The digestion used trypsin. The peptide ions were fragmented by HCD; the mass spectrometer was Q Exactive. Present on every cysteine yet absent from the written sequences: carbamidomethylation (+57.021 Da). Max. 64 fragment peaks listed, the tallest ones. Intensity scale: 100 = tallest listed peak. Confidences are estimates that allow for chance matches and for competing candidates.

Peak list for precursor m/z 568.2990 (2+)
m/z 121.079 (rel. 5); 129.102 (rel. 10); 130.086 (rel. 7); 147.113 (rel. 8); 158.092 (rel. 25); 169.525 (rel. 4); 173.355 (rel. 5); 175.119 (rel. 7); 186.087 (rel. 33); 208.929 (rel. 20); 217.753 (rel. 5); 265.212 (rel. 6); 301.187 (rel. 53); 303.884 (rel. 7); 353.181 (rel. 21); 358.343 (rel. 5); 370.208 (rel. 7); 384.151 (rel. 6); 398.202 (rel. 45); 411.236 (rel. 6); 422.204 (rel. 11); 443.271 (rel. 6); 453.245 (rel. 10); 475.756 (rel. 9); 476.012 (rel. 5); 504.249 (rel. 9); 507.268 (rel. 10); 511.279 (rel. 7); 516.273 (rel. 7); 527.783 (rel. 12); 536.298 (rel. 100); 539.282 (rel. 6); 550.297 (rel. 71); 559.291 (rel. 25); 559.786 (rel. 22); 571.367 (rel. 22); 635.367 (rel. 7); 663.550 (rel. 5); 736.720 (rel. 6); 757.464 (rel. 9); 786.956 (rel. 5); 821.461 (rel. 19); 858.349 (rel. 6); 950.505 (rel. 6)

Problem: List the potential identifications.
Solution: NAESVKGM[Oxidation]RK (very high, 99%)

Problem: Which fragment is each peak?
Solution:
ion	m/z
y1	147.11
y4	507.27
y5	635.37
y7	821.46
y7²⁺	411.24
y8	950.51
y8²⁺	475.76
y9²⁺	511.28
b2	186.09
y1-H2O	129.10
y1-NH3	130.09
y4-CH4SO	443.27
y5-CH4SO	571.37
y7-CH4SO	757.46
b4-H2O	384.15
a2	158.09
parent-CH4SO²⁺	536.30
parent-H2O²⁺	559.29
parent-NH3²⁺	559.79

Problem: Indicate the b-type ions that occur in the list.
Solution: b2.